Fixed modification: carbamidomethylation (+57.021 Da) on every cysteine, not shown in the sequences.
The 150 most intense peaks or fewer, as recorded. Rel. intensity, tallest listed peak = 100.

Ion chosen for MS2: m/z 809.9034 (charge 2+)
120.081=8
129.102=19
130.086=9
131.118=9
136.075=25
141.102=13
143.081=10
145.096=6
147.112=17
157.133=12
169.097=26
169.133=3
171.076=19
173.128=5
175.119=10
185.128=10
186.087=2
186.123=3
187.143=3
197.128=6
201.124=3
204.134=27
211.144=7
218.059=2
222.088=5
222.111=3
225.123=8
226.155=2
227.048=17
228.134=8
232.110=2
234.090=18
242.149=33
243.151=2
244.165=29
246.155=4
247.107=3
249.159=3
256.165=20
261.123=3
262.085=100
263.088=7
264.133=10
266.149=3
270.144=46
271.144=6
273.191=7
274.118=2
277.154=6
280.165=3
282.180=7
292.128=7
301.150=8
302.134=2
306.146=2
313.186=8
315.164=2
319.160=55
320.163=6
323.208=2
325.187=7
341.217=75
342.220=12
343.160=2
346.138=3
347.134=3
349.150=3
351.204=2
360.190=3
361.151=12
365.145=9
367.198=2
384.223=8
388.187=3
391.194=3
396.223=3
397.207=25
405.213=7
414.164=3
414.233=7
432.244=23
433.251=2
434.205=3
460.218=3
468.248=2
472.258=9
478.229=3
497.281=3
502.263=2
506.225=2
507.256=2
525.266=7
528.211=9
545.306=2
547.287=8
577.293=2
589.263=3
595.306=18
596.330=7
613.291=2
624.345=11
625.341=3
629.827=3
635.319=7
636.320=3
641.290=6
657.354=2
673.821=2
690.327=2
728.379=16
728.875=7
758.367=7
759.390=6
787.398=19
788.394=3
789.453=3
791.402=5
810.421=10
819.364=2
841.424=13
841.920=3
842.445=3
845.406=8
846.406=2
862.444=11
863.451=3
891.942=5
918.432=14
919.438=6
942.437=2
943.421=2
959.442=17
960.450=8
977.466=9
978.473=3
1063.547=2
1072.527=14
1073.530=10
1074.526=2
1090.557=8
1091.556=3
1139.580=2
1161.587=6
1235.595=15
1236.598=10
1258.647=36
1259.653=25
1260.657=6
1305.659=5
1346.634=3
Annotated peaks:
262.085 b2
341.217 y3
1258.647 y12
244.165 y2
1259.653 y12 isotope
397.207 PALD internal
136.075 Y immonium
129.102 y1-H2O
234.090 a2
147.112 y1
342.220 y3 isotope
361.151 b3
862.444 y8
472.258 y4
130.086 y1-NH3
977.466 y9
1090.557 y10
228.134 AGV internal
635.319 y5
282.180 PAL internal
525.266 PALDAG internal
263.088 b2 isotope
1260.657 y12 2nd isotope
1161.587 y11
791.402 y7
391.194 AGVY internal
863.451 y8 isotope
978.473 y9 isotope
629.827 y12++
636.320 y5 isotope
1091.556 y10 isotope
323.208 y3-H2O
226.155 y2-H2O
343.160 DAGV internal
Possible sequences:
#1 TCVPALDAGVYMPPK [0.90]
Molecular formula: C72H115N17O21S2; Mass error: +1.7 ppm; Protein: Elongator complex protein 1 (Elp1, Q7TT37); Species: Mus musculus; Measured neutral mass: 1617.792 Da

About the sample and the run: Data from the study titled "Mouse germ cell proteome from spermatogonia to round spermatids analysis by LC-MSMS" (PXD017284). The sample comes from Mus musculus. Lysis in urea/thiourea/SDS buffer, DTT reduction, IAM alkylation, trypsin digestion; high-pH reversed-phase fractionation into five fractions; Ultimate 3000 nanoLC with Q Exactive HF data-dependent MS/MS. Experimental condition: material: male germ cells; fraction: fraction 4. Protease used: trypsin. Mass spectrometer Q Exactive HF, fragmentation HCD.